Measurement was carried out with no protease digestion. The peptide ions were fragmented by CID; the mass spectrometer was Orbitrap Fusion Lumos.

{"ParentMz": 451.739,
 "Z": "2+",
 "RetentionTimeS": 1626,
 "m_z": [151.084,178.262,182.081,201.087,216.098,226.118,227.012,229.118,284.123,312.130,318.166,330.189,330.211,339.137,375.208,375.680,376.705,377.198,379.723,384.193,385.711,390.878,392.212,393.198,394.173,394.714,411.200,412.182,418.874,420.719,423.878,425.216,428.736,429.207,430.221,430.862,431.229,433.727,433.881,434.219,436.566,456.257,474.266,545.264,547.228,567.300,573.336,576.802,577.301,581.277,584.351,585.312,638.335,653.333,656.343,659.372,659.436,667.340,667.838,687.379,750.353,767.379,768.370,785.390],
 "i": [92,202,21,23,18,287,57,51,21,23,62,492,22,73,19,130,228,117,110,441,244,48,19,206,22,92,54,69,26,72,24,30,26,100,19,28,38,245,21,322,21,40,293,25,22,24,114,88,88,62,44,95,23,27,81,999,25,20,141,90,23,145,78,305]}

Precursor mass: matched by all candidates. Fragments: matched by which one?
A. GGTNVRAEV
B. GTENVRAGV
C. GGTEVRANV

The answer is A.

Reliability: 0.99
Explained peaks:
y3+	318.166
y4+	474.266
y5+	573.336
y6+	687.379
y7++	394.714
b3+	216.098
b5+	429.207
b6+	585.312
b7+	656.343
b8+	785.390
b8++	393.198
y2-H2O+	229.118
y4-H2O+	456.257
y7-H2O++	385.711
b4-H2O+	312.130
b5-H2O+	411.200
b5-NH3+	412.182
b6-H2O+	567.300
b7-H2O+	638.335
b8-H2O+	767.379
b8-NH3+	768.370
b8-H2O++	384.193